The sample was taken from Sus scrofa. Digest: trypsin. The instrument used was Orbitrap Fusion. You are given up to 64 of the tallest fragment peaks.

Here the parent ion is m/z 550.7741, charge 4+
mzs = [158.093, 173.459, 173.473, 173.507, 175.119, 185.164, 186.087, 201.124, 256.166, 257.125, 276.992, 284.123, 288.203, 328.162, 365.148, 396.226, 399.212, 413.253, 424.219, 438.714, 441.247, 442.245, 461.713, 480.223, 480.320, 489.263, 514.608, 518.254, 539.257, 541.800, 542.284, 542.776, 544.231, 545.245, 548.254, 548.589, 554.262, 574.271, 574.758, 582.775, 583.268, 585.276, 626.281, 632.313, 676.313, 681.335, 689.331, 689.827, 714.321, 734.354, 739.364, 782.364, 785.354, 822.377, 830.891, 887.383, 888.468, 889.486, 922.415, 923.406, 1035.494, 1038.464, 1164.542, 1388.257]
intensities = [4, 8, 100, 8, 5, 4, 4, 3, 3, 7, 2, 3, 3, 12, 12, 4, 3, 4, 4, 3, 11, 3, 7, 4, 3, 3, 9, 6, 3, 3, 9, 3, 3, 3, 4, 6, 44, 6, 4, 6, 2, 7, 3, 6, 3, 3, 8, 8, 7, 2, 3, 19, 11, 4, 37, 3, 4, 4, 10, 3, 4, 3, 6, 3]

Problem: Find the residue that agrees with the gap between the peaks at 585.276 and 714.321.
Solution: Peak-to-peak difference 129.045; matches glutamate (E), residue mass 129.043.

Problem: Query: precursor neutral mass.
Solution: By the relation M = (m/z − 1.00728) × 4, M is 2199.067 Da.

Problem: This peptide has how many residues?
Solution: 21 residues long.

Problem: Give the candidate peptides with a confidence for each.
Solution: NAAALVPGENVEIHAEGESHR 99%

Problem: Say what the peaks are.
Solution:
- 175.119: y1
- 399.212: y3
- 585.276: y5
- 714.321: y6
- 785.354: y7
- 922.415: y8
- 461.713: y8++
- 1035.494: y9
- 518.254: y9++
- 1164.542: y10
- 582.775: y10++
- 632.313: y11++
- 689.331: y12++
- 782.364: y14++
- 830.891: y15++
- 554.262: y15+++
- 186.087: b2
- 257.125: b3
- 328.162: b4
- 441.247: b5
- 822.377: y15-NH3++
- 424.219: b5-NH3
- 158.093: a2
- 413.253: a5
- 256.166: internal-AAL
- 284.123: internal-PGE
- 626.281: internal-PGENVE
- 689.827: y12++ isotope